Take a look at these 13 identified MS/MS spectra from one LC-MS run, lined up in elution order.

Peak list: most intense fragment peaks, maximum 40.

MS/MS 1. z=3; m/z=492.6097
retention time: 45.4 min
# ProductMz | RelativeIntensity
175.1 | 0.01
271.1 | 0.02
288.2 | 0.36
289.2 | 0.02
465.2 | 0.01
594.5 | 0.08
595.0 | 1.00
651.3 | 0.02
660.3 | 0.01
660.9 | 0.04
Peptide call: (+304.21)-ERLPEGSDLR [fairly confident, 90%]
Neutral mass: 1474.807 Da
Annotation: {"175.1": "y1", "288.2": "y2", "595.0": "b8++"}

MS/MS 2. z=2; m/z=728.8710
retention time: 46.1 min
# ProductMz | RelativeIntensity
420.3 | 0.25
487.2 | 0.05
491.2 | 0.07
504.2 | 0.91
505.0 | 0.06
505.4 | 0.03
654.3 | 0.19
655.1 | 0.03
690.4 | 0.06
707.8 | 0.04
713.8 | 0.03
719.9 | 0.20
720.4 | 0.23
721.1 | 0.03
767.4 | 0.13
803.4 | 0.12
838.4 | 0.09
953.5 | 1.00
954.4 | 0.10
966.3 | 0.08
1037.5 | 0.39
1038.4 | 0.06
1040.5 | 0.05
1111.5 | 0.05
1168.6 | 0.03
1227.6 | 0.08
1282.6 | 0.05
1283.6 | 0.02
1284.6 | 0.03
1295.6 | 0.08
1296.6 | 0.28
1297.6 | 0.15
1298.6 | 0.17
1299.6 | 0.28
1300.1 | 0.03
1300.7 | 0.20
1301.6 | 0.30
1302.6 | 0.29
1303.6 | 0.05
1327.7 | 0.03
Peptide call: (+304.21)-DAYIADSAGNR [confident, 99%]
Neutral mass: 1455.727 Da
Annotation: {"504.2": "y5", "690.4": "y7", "803.4": "y8", "966.3": "y9", "1037.5": "y10", "420.3": "b1", "491.2": "b2", "654.3": "b3", "767.4": "b4", "838.4": "b5", "953.5": "b6", "1040.5": "b7", "1111.5": "b8", "1168.6": "b9", "1282.6": "b10", "487.2": "y5-NH3", "719.9": "precursor-H2O++", "954.4": "b6 isotope", "1038.4": "y10 isotope", "1283.6": "b10 isotope"}

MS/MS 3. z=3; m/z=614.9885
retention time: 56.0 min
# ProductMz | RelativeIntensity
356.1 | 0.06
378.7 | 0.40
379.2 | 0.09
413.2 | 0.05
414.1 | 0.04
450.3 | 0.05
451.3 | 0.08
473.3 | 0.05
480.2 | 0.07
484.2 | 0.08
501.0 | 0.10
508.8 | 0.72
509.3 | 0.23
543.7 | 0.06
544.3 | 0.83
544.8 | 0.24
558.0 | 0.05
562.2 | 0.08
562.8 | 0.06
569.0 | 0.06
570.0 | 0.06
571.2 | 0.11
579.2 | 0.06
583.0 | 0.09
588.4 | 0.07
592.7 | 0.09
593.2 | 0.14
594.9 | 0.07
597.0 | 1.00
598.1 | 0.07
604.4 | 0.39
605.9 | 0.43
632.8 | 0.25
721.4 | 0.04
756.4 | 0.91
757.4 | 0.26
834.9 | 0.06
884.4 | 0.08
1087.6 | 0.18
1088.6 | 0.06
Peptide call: (+304.21)-DLAPEEGAPDAAQVR [fairly confident, 90%]
Neutral mass: 1841.944 Da
Annotation: {"473.3": "y4", "544.3": "y5", "756.4": "y7", "378.7": "y7++", "884.4": "y9", "604.4": "b3", "508.8": "b7++", "1087.6": "b8", "593.2": "b9++", "721.4": "b12++", "834.9": "b14++", "562.8": "y11-H2O++", "757.4": "y7 isotope", "1088.6": "b8 isotope"}

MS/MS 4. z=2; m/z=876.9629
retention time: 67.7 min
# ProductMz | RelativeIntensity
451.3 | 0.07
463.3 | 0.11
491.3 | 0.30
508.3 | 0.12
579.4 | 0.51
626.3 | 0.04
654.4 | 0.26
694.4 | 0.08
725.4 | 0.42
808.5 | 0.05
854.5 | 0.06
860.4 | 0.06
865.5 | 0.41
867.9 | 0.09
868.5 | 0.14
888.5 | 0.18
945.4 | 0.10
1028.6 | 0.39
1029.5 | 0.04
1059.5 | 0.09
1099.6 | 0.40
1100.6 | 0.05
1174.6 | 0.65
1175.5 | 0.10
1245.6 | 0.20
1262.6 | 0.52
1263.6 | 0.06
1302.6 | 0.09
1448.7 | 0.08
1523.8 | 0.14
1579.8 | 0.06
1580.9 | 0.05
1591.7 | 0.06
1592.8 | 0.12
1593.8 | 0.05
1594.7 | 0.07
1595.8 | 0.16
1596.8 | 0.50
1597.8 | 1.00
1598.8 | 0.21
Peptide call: (+304.21)-WYAYGNDAGK(+304.21) [confident, 99%]
Neutral mass: 1751.911 Da
Annotation: {"451.3": "y1", "508.3": "y2", "579.4": "y3", "694.4": "y4", "808.5": "y5", "865.5": "y6", "1028.6": "y7", "1099.6": "y8", "1262.6": "y9", "491.3": "b1", "654.4": "b2", "725.4": "b3", "888.5": "b4", "945.4": "b5", "1059.5": "b6", "1174.6": "b7", "1245.6": "b8", "1302.6": "b9", "463.3": "a1", "626.3": "a2", "860.4": "a4", "867.9": "precursor-H2O++", "1029.5": "y7 isotope", "1100.6": "y8 isotope", "1175.5": "b7 isotope", "1263.6": "y9 isotope"}

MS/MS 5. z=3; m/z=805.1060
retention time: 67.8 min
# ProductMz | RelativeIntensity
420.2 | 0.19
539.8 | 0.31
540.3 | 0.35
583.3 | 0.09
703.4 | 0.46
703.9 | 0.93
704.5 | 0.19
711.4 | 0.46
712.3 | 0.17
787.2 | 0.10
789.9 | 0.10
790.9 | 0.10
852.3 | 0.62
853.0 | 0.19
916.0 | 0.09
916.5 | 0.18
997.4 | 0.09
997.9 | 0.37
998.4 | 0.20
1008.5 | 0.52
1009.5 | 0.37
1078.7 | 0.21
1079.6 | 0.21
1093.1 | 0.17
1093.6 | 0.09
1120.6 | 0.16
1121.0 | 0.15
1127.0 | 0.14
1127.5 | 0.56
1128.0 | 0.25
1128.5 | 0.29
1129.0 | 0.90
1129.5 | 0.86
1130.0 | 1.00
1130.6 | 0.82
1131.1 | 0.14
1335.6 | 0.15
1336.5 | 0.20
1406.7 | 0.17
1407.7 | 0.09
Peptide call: (+304.21)-DYGAPAEPTEPNLFK(+304.21)R [fairly confident, 90%]
Neutral mass: 2412.296 Da
Annotation: {"1078.7": "y6", "539.8": "y6++", "703.9": "y9++", "852.3": "y12++", "916.5": "y14++", "997.9": "y15++", "420.2": "b1", "583.3": "b2", "711.4": "b4", "1008.5": "b7", "1335.6": "b10", "1120.6": "b15++", "712.3": "b4 isotope", "1009.5": "b7 isotope"}

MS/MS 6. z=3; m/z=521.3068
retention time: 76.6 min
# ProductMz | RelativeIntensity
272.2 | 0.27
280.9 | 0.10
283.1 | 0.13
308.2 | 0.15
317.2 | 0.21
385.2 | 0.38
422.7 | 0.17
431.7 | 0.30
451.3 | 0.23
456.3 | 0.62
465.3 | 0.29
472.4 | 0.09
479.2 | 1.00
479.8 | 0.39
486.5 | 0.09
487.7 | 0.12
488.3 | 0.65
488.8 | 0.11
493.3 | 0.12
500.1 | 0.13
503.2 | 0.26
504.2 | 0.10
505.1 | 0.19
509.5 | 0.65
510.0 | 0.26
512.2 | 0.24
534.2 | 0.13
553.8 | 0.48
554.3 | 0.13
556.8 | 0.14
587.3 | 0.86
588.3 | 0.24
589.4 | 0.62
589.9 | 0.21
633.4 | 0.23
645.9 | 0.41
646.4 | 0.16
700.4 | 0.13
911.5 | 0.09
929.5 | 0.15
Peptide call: (+304.21)-QTVQTLMALPR [confident, 99%]
Neutral mass: 1560.899 Da
Annotation: {"272.2": "y2", "385.2": "y3", "456.3": "y4", "587.3": "y5", "700.4": "y6", "929.5": "y8", "465.3": "y8++", "534.2": "b2", "633.4": "b3", "431.7": "b5++", "488.3": "b6++", "553.8": "b7++", "589.4": "b8++", "645.9": "b9++", "911.5": "y8-H2O", "479.2": "b6-H2O++", "588.3": "y5 isotope"}

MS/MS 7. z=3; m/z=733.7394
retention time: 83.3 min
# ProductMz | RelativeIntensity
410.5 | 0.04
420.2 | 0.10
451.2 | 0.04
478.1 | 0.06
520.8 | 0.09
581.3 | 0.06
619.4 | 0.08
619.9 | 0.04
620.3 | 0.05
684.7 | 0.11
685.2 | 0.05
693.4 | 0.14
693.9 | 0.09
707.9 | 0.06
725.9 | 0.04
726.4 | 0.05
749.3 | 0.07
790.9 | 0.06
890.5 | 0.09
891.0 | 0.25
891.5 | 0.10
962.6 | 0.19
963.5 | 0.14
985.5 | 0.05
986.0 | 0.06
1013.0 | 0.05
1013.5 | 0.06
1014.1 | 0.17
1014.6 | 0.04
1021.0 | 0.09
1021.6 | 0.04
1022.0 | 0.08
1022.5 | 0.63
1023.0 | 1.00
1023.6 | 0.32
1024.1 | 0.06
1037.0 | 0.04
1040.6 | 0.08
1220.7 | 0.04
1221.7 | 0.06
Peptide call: (+304.21)-DAEEAAAPGELLAIVNRR [fairly confident, 90%]
Neutral mass: 2198.196 Da
Annotation: {"619.4": "y11++", "726.4": "y14++", "790.9": "y15++", "891.0": "y17++", "420.2": "b1", "749.3": "b4", "891.5": "b6", "962.6": "b7", "1013.5": "b17++", "1220.7": "y11-NH3", "963.5": "b7 isotope"}

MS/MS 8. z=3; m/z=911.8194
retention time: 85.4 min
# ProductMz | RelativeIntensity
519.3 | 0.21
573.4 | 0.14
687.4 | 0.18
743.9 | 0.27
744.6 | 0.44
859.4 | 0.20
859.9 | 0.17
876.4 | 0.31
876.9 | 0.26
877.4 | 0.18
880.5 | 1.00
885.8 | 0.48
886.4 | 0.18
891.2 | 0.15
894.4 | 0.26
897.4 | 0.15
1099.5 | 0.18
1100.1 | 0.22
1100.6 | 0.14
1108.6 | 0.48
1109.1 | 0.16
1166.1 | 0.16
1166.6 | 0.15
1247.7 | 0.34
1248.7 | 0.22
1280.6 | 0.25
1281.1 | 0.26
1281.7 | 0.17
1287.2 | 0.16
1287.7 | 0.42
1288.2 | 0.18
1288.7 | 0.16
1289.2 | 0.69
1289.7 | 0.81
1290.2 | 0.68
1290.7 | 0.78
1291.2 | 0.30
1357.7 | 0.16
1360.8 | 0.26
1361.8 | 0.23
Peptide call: (+304.21)-VDQLGTSLELPTGPEGFDEIRR [fairly confident, 90%]
Neutral mass: 2732.436 Da
Annotation: {"573.4": "y4", "687.4": "y12++", "743.9": "y13++", "1166.1": "y21++", "519.3": "b2", "1247.7": "b9", "1360.8": "b10", "1280.6": "b21++", "1248.7": "b9 isotope", "1361.8": "b10 isotope"}

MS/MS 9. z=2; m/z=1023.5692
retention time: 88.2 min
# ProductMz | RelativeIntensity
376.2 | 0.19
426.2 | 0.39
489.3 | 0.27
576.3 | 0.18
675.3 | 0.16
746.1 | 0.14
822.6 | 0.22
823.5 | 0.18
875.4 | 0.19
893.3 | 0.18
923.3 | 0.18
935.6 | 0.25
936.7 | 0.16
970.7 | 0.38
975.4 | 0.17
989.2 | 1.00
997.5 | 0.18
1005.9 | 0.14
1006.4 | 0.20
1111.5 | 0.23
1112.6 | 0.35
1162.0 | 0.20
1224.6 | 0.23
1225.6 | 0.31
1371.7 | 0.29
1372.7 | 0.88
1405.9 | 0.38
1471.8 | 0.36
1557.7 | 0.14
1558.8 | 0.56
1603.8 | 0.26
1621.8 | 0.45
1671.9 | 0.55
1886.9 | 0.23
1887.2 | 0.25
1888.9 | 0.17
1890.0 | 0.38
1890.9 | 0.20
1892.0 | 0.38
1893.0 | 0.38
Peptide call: (+304.21)-ALSVFLNGNAISEPGPR [confident, 99%]
Neutral mass: 2045.124 Da
Annotation: {"426.2": "y4", "997.5": "y10", "1111.5": "y11", "1224.6": "y12", "1371.7": "y13", "1557.7": "y15", "376.2": "b1", "489.3": "b2", "576.3": "b3", "675.3": "b4", "822.6": "b5", "935.6": "b6", "1603.8": "b13-NH3", "936.7": "b6 isotope"}

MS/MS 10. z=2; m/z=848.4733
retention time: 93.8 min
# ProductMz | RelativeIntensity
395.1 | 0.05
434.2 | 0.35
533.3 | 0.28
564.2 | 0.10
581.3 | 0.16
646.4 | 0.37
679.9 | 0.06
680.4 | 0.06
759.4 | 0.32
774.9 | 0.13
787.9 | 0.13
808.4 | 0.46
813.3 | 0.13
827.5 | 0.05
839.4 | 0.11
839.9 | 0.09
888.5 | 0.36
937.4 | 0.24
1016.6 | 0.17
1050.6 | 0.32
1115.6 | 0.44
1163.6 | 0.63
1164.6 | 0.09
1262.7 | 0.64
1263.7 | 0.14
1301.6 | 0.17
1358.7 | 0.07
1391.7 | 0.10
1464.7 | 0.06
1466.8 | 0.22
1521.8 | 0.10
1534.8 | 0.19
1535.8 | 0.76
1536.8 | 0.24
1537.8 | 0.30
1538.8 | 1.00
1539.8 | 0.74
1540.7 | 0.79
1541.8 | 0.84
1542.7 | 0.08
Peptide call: (+304.21)-EVLLEQVWGYR [confident, 99%]
Neutral mass: 1694.932 Da
Annotation: {"395.1": "y3", "581.3": "y4", "680.4": "y5", "808.4": "y6", "937.4": "y7", "1050.6": "y8", "1163.6": "y9", "1262.7": "y10", "434.2": "b1", "533.3": "b2", "646.4": "b3", "759.4": "b4", "888.5": "b5", "1016.6": "b6", "1115.6": "b7", "1301.6": "b8", "1358.7": "b9", "679.9": "b9++", "1521.8": "b10", "564.2": "y4-NH3", "839.4": "precursor-H2O++", "1164.6": "y9 isotope", "1263.7": "y10 isotope"}

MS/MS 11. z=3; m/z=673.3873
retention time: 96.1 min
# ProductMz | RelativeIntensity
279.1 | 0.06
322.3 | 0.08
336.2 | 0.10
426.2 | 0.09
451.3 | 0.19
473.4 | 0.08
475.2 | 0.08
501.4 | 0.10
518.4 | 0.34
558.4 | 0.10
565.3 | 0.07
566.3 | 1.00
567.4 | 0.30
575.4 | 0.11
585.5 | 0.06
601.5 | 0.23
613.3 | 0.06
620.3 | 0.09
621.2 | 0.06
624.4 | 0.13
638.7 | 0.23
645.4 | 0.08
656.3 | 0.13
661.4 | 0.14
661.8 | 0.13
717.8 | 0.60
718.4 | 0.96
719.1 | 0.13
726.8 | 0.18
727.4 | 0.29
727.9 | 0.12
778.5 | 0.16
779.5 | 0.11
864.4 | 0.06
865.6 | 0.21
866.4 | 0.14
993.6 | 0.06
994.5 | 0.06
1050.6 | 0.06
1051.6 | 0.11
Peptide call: (+304.21)-GIFGVSPFETIDK(+304.21) [fairly confident, 90%]
Neutral mass: 2017.140 Da
Annotation: {"451.3": "y1", "566.3": "y2", "475.2": "b2", "778.5": "b5", "865.6": "b6", "727.4": "b11++", "717.8": "b11-H2O++", "567.4": "y2 isotope", "866.4": "b6 isotope"}

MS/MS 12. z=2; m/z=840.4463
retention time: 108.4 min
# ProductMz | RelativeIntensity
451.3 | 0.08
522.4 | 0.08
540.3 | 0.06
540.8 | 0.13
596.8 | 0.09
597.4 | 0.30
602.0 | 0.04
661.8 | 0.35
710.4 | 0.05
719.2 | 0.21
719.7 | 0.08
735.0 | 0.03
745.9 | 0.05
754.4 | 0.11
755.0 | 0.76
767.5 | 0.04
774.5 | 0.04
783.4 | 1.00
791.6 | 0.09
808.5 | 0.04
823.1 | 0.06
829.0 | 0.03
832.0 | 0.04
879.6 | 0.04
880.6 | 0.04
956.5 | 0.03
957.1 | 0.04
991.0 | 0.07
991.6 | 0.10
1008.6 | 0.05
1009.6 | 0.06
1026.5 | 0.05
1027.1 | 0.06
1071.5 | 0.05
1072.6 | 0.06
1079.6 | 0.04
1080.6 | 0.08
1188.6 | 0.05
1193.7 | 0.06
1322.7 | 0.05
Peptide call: (+304.21)-FATALAEALEDAGP [fairly confident, 90%]
Neutral mass: 1678.878 Da
Annotation: {"808.5": "b5", "879.6": "b6", "1008.6": "b7", "1079.6": "b8", "791.6": "b5-NH3", "991.6": "b7-NH3"}

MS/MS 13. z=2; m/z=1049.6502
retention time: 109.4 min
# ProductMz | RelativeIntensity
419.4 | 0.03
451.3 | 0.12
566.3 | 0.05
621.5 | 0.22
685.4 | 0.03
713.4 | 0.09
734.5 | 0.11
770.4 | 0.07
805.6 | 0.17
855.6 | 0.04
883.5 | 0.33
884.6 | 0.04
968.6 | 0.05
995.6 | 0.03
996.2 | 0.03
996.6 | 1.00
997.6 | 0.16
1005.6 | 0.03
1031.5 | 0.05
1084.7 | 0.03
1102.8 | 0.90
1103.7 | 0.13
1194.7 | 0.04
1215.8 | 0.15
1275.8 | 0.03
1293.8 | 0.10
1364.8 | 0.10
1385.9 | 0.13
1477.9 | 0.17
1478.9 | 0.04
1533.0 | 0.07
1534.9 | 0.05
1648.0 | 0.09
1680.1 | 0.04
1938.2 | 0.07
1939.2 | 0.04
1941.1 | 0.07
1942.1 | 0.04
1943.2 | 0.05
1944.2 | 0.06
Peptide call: (+304.21)-NFFGLIPTVAIGIK(+304.21) [confident, 99%]
Neutral mass: 2097.286 Da
Annotation: {"451.3": "y1", "621.5": "y3", "734.5": "y4", "805.6": "y5", "1005.6": "y7", "1102.8": "y8", "1215.8": "y9", "1385.9": "y11", "1533.0": "y12", "1680.1": "y13", "419.4": "b1", "566.3": "b2", "713.4": "b3", "770.4": "b4", "883.5": "b5", "996.6": "b6", "1194.7": "b8", "1293.8": "b9", "1364.8": "b10", "1477.9": "b11", "1534.9": "b12", "1648.0": "b13", "1084.7": "y8-H2O", "1275.8": "b9-H2O", "685.4": "a3", "855.6": "a5", "968.6": "a6", "884.6": "b5 isotope", "997.6": "b6 isotope", "1103.7": "y8 isotope", "1478.9": "b11 isotope"}

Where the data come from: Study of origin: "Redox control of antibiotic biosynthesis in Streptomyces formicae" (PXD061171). Organism(s): Streptomyces formicae. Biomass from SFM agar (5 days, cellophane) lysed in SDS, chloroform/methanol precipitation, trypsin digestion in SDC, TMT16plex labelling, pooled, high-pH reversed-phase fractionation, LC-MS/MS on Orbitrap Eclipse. Sample conditions: material: whole-cell biomass; medium: SFM agar; time: 5 days growth. The sample was digested using trypsin. Instrument: Orbitrap Eclipse; fragmentation: CID. Low-resolution MS/MS; allow 0.5 m/z on fragment masses.